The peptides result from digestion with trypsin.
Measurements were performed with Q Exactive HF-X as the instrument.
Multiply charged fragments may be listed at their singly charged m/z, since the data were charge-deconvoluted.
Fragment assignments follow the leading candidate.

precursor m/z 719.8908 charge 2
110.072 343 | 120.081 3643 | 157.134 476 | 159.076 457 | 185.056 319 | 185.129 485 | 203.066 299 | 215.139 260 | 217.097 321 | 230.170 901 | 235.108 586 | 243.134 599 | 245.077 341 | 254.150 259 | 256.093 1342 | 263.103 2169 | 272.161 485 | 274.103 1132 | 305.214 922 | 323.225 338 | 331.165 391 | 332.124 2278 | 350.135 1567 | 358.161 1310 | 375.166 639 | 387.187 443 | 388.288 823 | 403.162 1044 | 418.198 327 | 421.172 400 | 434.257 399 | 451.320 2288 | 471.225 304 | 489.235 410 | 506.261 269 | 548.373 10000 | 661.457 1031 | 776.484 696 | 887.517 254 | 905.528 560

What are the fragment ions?
immonium F at 120.081, internal AL-CO at 157.134, internal SA at 159.076, internal DS-H2O at 185.056, internal AL at 185.129, internal DS at 203.066, internal LE-CO at 215.139, a2 at 235.108, internal LE at 243.134, internal ED at 245.077, internal SAL-H2O at 254.150, internal DSA-H2O at 256.093, b2 at 263.103, internal SAL at 272.161, internal DSA at 274.103, intact tag at 305.214, b3-H2O at 332.124, b3 at 350.135, internal LED at 358.161, internal DSAL at 387.187, b4-H2O at 403.162, b4 at 421.172, y1 at 451.320, y2 at 548.373, y3 at 661.457, y4 at 776.484, y5-H2O at 887.517, y5 at 905.528

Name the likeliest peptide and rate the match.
{"FDSALEDLPK[TMTpro]": "almost certain"}